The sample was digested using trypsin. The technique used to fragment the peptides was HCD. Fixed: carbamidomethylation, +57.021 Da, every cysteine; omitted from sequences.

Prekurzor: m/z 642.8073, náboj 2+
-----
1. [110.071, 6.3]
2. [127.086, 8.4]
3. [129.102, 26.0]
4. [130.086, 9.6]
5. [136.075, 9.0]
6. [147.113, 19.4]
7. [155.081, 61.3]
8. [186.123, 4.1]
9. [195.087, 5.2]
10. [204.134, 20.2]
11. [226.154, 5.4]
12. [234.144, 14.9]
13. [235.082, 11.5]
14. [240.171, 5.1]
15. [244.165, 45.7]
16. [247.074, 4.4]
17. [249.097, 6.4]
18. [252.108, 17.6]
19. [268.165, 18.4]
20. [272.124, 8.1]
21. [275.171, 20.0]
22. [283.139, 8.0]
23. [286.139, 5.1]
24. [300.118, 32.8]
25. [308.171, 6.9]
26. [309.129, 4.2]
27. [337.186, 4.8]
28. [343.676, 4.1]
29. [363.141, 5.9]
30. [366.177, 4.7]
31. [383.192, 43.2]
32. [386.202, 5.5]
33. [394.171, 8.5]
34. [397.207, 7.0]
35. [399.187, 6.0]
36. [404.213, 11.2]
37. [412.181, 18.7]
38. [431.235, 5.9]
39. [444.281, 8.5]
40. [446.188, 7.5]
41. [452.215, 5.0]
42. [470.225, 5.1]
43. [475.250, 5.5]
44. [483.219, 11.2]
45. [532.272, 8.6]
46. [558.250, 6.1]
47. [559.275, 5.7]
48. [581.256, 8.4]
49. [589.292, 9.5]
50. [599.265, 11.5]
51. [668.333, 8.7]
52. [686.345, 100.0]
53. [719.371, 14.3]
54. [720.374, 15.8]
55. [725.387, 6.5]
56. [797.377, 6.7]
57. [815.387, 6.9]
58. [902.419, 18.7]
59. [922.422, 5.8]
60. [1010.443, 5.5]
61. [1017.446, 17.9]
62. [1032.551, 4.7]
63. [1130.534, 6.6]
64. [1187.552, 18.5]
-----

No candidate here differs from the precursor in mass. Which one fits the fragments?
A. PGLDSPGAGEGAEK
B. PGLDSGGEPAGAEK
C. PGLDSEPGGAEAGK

Best fit: C
Matching b and y ions: 11 for A, 12 for B and 20 for C.

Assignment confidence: high, 99%
Peak annotations:
147.113  y1
204.134  y2
275.171  y3
404.213  y4
475.250  y5
532.272  y6
589.292  y7
686.345  y8
343.676  y8^2+
815.387  y9
902.419  y10
1017.446  y11
1130.534  y12
1187.552  y13
155.081  b2
268.165  b3
383.192  b4
470.225  b5
599.265  b6
1010.443  b11
129.102  y1-H2O
130.086  y1-NH3
186.123  y2-H2O
386.202  y4-H2O
668.333  y8-H2O
797.377  y9-H2O
452.215  b5-H2O
581.256  b6-H2O
127.086  a2
240.171  a3
272.124  internal AEA
283.139  internal PGGA
286.139  internal GLD
412.181  internal PGGAE
483.219  internal PGGAEA